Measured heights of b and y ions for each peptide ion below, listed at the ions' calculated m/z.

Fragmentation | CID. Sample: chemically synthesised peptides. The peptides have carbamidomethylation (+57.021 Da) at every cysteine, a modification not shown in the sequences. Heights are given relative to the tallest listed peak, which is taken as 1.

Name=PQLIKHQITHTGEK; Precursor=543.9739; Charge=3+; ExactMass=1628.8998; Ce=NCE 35
702.902=1.00 <y12^2+>;
742.404=0.26 <b13^2+>;
525.770=0.21 <y9^2+>;
766.931=0.21 <y13^2+>;
226.119=0.18 <b2>;
672.331=0.17 <y6>;
434.225=0.16 <y4>;
646.359=0.14 <y11^2+>;
785.415=0.11 <y7>;
339.203=0.09 <b3>;
479.795=0.09 <b8^2+>;
457.241=0.07 <y8^2+>;
452.287=0.07 <b4>;
423.253=0.07 <b7^2+>;
589.817=0.06 <y10^2+>;
598.849=0.05 <b10^2+>;
913.474=0.05 <y8>;
580.382=0.05 <b5>;
571.283=0.05 <y5>;
1050.533=0.04 <y9>;
530.319=0.04 <b9^2+>;
677.883=0.03 <b12^2+>;
333.177=0.02 <y3>;
649.372=0.02 <b11^2+>;
717.441=0.01 <b6>;
845.499=0.01 <b7>;
393.211=0.01 <y7^2+>;
359.224=0.01 <b6^2+>;
958.583=0.01 <b8>;
276.155=0.01 <y2>;
336.669=0.01 <y6^2+>;
1059.631=0.01 <b9>;
286.145=0.01 <y5^2+>;
1178.628=0.01 <y10>;
167.092=0.01 <y3^2+>;
1354.759=0.01 <b12>

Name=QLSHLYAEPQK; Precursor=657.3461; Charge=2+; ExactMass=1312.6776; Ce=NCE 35
735.367=1.00 <y6>;
372.224=0.83 <y3>;
942.468=0.83 <b8>;
572.304=0.54 <y5>;
848.451=0.50 <y7>;
1072.542=0.44 <y9>;
593.317=0.37 <y10^2+>;
579.325=0.28 <b5>;
584.293=0.27 <b10^2+>;
536.775=0.26 <y9^2+>;
501.267=0.24 <y4>;
742.388=0.23 <b6>;
813.425=0.21 <b7>;
985.510=0.17 <y8>;
1167.579=0.17 <b10>;
329.182=0.14 <b3>;
466.241=0.10 <b4>;
493.259=0.10 <y8^2+>;
275.171=0.08 <y2>;
520.264=0.03 <b9^2+>;
368.187=0.02 <y6^2+>;
471.738=0.01 <b8^2+>

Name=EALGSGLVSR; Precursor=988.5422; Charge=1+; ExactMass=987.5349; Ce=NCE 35
859.500=1.00 <y9>;
788.462=0.09 <y8>;
675.378=0.08 <y7>;
628.330=0.06 <b7>;
531.325=0.06 <y5>;
618.357=0.05 <y6>;
515.246=0.05 <b6>;
727.398=0.04 <b8>;
474.303=0.03 <y4>;
361.219=0.02 <y3>;
371.193=0.02 <b4>;
814.430=0.01 <b9>;
314.171=0.01 <b3>;
458.225=0.01 <b5>

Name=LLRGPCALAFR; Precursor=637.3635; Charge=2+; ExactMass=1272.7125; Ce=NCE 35
891.451=1.00 <y8>;
1099.608=0.37 <b10>;
952.540=0.37 <b9>;
383.277=0.28 <b3>;
834.429=0.23 <y7>;
881.503=0.23 <b8>;
524.279=0.12 <y9^2+>;
506.309=0.11 <y4>;
768.419=0.11 <b7>;
393.224=0.09 <y3>;
577.346=0.07 <y5>;
580.821=0.06 <y10^2+>;
384.713=0.06 <b7^2+>;
322.187=0.06 <y2>;
697.381=0.05 <b6>;
440.298=0.04 <b4>;
737.376=0.04 <y6>;
227.175=0.04 <b2>;
441.255=0.03 <b8^2+>;
550.308=0.03 <b10^2+>;
417.718=0.02 <y7^2+>;
446.229=0.02 <y8^2+>;
476.773=0.02 <b9^2+>;
537.351=0.02 <b5>;
349.194=0.02 <b6^2+>;
369.192=0.01 <y6^2+>;
1047.552=0.01 <y9>;
269.179=0.01 <b5^2+>;
289.176=0.01 <y5^2+>

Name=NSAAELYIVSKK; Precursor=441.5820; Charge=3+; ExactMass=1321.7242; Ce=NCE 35
561.332=1.00 <y10^2+>;
604.848=0.58 <y11^2+>;
525.813=0.45 <y9^2+>;
425.773=0.23 <y7^2+>;
588.817=0.21 <b11^2+>;
461.308=0.17 <y4>;
490.295=0.17 <y8^2+>;
202.082=0.15 <b2>;
574.392=0.09 <y5>;
362.240=0.08 <y3>;
369.231=0.07 <y6^2+>;
287.700=0.07 <y5^2+>;
273.119=0.05 <b3>;
344.156=0.03 <b4>;
231.158=0.03 <y4^2+>;
147.113=0.02 <y1>;
737.456=0.02 <y6>;
473.199=0.02 <b5>;
749.346=0.02 <b7>;
586.283=0.02 <b6>;
275.208=0.01 <y2>;
181.624=0.01 <y3^2+>;
850.540=0.01 <y7>;
862.430=0.01 <b8>;
138.108=0.01 <y2^2+>;
961.499=0.01 <b9>